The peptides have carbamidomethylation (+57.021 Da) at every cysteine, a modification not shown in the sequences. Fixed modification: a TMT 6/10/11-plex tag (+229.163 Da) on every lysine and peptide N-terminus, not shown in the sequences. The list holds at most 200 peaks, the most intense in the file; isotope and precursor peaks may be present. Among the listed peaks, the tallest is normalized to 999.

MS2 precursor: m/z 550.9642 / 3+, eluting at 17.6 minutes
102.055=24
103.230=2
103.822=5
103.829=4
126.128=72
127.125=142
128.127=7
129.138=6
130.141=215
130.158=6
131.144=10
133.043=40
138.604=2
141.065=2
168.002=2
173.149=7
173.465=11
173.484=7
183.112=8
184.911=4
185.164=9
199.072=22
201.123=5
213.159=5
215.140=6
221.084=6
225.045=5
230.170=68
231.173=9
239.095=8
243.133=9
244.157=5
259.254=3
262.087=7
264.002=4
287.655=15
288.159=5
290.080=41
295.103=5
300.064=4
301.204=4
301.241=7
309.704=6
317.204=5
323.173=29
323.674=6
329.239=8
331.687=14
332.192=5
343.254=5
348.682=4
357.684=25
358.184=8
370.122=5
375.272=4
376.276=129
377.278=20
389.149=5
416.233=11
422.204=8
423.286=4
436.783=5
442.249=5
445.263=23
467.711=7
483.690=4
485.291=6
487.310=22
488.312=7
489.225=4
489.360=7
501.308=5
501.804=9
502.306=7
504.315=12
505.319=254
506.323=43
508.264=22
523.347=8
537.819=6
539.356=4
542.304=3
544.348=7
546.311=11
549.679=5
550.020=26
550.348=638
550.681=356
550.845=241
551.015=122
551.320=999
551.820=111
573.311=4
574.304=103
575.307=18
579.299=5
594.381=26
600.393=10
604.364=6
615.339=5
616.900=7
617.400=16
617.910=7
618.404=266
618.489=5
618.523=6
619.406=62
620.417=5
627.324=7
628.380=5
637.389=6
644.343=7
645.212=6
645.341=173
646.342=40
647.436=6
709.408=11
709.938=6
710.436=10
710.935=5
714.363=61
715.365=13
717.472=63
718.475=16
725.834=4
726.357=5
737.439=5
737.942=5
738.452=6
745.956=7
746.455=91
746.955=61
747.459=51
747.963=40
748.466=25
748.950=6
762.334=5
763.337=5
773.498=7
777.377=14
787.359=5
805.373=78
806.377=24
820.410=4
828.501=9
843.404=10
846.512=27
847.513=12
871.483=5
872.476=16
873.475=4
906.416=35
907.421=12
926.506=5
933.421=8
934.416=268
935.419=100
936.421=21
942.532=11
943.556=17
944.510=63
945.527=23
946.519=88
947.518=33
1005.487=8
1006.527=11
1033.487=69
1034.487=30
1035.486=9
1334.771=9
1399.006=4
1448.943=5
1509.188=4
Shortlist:
- SQEACEVLEK (confidence 0.99)
Calculated mass: 1649.8700 Da
Precursor mass error: +0.5 ppm
Share of listed intensity explained: 41%
Bond coverage: 9 of 9
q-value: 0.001
Organism: Chlamydomonas reinhardtii
Precursor neutral mass: 1649.871 Da
Fragment annotation:
immonium E	102.055
tag reporter	126.128
tag reporter	127.125
tag reporter	128.127
tag reporter	129.138
tag reporter	130.141
tag reporter	131.144
immonium C(cam)	133.043
int VL-28	185.164
int VL	213.159
int LE-28	215.140
cleaved tag	230.170
cleaved tag isotope	231.173
int LE	243.133
y2-18^2+	244.157
int CE-28	262.087
int CE	290.080
y3^2+	309.704
b1	317.204
y1	376.276
y1 isotope	377.278
int CEV	389.149
b2	445.263
y2-18	487.310
y2-18 isotope	488.312
y2	505.319
y2 isotope	506.323
a3	546.311
b3	574.304
b3 isotope	575.307
y3-18	600.393
y3	618.404
y3 isotope	619.406
b4	645.341
b4 isotope	646.342
y4	717.472
y4 isotope	718.475
a5	777.377
b5-18	787.359
b5	805.373
b5 isotope	806.377
y5-18	828.501
y5	846.512
y5 isotope	847.513
a6	906.416
a6 isotope	907.421
b6	934.416
b6 isotope	935.419
b6 2nd isotope	936.421
a7	1005.487
b7	1033.487
b7 isotope	1034.487
b7 2nd isotope	1035.486

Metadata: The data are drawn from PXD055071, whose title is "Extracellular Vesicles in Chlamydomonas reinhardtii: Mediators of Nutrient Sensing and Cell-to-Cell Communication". The analysed material came from Chlamydomonas reinhardtii. Conditions of this sample: material: extracellular vesicles from culture medium. The proteins were cleaved with trypsin. Instrument used: Orbitrap Fusion. Fragmentation used: HCD.